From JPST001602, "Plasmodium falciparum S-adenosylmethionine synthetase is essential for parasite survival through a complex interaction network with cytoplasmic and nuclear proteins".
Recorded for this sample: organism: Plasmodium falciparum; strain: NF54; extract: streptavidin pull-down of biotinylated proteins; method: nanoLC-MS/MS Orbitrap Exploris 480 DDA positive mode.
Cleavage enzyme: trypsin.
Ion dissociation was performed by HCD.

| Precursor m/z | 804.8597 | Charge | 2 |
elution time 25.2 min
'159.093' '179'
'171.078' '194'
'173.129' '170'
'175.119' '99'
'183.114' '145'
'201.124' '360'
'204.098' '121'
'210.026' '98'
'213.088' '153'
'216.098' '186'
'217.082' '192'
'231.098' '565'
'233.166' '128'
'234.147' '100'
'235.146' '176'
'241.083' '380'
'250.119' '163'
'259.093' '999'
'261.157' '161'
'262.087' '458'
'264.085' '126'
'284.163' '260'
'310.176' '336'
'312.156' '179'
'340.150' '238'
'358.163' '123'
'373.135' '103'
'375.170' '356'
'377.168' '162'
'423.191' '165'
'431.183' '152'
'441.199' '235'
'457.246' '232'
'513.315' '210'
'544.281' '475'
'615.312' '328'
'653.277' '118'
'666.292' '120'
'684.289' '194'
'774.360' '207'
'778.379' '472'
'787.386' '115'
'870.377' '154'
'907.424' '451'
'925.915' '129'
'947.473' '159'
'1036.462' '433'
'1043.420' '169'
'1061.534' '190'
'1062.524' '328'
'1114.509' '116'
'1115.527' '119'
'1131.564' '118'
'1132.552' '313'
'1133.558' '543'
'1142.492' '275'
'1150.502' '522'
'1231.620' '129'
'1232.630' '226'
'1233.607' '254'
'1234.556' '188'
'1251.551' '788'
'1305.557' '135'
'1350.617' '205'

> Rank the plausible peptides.
EEVTNEEYASFYK
How sure: 0.99
Competing matches: n/a

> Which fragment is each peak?
310.18 is y2, 457.25 is y3, 544.28 is y4, 615.31 is y5, 778.38 is y6, 907.42 is y7, 1036.46 is y8, 1150.50 is y9, 1251.55 is y10, 1350.62 is y11, 259.09 is b2, 358.16 is b3, 241.08 is b2-H2O, 340.15 is b3-H2O, 441.20 is b4-H2O, 684.29 is b6-H2O, 231.10 is a2, 173.13 is internal-VT-CO, 183.11 is internal-VT-H2O, 201.12 is internal-VT, 216.10 is internal-TN, 373.14 is internal-NEE

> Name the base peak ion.
m/z 259.093 is assigned as b2, that is, the first 2 residues (EE), charge 1+.

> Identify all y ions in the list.
y2, y3, y4, y5, y6, y7, y8, y9, y10 and y11.